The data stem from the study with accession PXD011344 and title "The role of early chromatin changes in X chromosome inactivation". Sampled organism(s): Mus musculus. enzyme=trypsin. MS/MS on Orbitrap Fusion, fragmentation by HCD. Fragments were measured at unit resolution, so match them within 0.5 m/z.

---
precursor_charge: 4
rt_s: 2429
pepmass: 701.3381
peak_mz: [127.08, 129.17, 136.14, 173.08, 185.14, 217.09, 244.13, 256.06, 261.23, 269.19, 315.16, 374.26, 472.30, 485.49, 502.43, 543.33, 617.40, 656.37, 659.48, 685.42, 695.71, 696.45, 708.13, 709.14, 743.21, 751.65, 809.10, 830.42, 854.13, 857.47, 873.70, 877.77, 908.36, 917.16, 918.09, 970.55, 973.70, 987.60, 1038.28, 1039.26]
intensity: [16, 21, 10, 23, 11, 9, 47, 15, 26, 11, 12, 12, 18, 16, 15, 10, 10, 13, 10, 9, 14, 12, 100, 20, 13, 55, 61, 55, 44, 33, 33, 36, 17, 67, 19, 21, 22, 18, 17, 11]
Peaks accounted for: 261.23 is y3 +GGK; 374.26 is y4 +I; 502.43 is y5 +K; 617.40 is y6 +D; 987.60 is y9 +QEL; 659.48 is y12²⁺ +NSE; 708.13 is y13²⁺ +P; 472.30 is y13³⁺; 751.65 is y14²⁺ +S; 809.10 is y15²⁺ +D; 873.70 is y16²⁺ +E; 917.16 is y17²⁺ +S; 973.70 is y18²⁺ +L; 1038.28 is y19²⁺ +E; 830.42 is y23³⁺; 854.13 is y24³⁺ +A; 877.77 is y25³⁺ +A; 173.08 is b2 +GD; 244.13 is b3 +A; 315.16 is b4 +A; 857.47 is b9; 970.55 is b10 +L; 129.17 is y1-H2O
Sequence: GDAAGDKLELSEDSPNSEQELDKIGGK
Confidence: very strong
Lower-ranked matches: none
Molecular formula: C115H188N32O49 | Matched intensity: 77% | Bond coverage: 16 of 26